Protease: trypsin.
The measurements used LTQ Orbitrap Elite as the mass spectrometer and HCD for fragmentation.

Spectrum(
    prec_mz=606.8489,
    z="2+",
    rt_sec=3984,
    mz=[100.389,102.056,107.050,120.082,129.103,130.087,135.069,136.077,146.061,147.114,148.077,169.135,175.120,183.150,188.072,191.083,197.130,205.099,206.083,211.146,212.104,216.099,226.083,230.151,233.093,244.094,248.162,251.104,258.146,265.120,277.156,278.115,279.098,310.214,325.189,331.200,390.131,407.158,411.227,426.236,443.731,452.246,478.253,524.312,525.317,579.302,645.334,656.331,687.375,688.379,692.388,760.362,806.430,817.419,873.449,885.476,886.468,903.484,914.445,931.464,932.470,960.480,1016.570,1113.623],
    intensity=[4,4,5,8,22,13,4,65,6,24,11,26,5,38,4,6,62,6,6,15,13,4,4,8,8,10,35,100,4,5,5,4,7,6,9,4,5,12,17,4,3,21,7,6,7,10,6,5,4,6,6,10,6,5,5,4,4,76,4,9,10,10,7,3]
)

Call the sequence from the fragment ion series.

Taking the precursor at m/z 606.8489 with its charge of 2+, we get a neutral mass of 1211.683 Da.

The y ladder begins at 19.018 (water plus a proton) and is read from the C-terminus:
y1 147.114: +128.096 = K
y2 248.162: +101.048 = T
y4 478.253: +230.091 = a gap consistent with E + T, or M + V
y5 579.302: +101.049 = T
y6 692.388: +113.086 = L/I
y7 806.430: +114.042 = N
y8 903.484: +97.054 = P
y9 1016.570: +113.086 = L/I
y10 1113.623: +97.053 = P
Beyond the last y ion, up to the whole peptide (MH+): 99.07 = V

b series from the N-terminal end, starting value H+ (1.007):
b2 197.130: +196.123 = a gap consistent with P + V
b3 310.214: +113.084 = L/I

From these steps alone: VPLPNLT<230.091>TK. Leu and Ile weigh the same, so both are written L.

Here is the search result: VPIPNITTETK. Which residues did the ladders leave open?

- TE: calculated 230.090, observed 230.091
Its calculated mass is 1211.676 Da, and the precursor gives 1211.683.

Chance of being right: 0.99
Fragment ions: y_1+ = 147.114 | y_2+ = 248.162 | y_4+ = 478.253 | y_5+ = 579.302 | y_6+ = 692.388 | y_7+ = 806.430 | y_8+ = 903.484 | y_8++ = 452.246 | y_9+ = 1016.570 | y_10+ = 1113.623 | b_2+ = 197.130 | b_3+ = 310.214 | y_1-H2O+ = 129.103 | y_1-NH3+ = 130.087 | y_2-H2O+ = 230.151 | y_8-H2O+ = 885.476 | y_8-NH3++ = 443.731 | a_2+ = 169.135 | int. IPN = 325.189 | int. PNIT = 426.236 | int. PNITTE = 656.331 | imm. E = 102.056